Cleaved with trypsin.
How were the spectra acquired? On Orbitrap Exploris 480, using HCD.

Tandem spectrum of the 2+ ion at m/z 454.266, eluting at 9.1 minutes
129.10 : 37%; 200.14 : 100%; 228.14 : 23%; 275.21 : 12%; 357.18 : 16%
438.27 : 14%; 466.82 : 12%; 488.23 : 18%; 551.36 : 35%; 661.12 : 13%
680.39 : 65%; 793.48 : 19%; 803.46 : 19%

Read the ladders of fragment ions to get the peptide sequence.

For the precursor at m/z 454.266 in charge state 2+, the neutral mass is 906.517 Da.

For the y series, read from the C-terminus and start from water plus a proton (19.018):
y2 275.21: +256.19 = tentatively K + K
y3 438.27: +163.06 = Y
y4 551.36: +113.09 = L/I
y5 680.39: +129.03 = E
y6 793.48: +113.09 = L/I
Mass difference, last y ion to MH+: 114.04 = N

Start at 1.007 (a proton) and follow the b series from the N-terminus:
b2 228.14: +227.13 = possibly A + R, or L/I + N, or Q + V (order not shown)
b3 357.18: +129.04 = E

From these steps alone: NLELY[256.19]. L = Leu or Ile.

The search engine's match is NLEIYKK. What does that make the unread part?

KK weighs 256.190, for the gap of 256.19.
Its calculated mass is 906.517 Da, and the precursor gives 906.517.

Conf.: confident
Identified fragments:
- y2, 275.21
- y3, 438.27
- y4, 551.36
- y5, 680.39
- y6, 793.48
- b2, 228.14
- b3, 357.18
- y1-H2O, 129.10
- a2, 200.14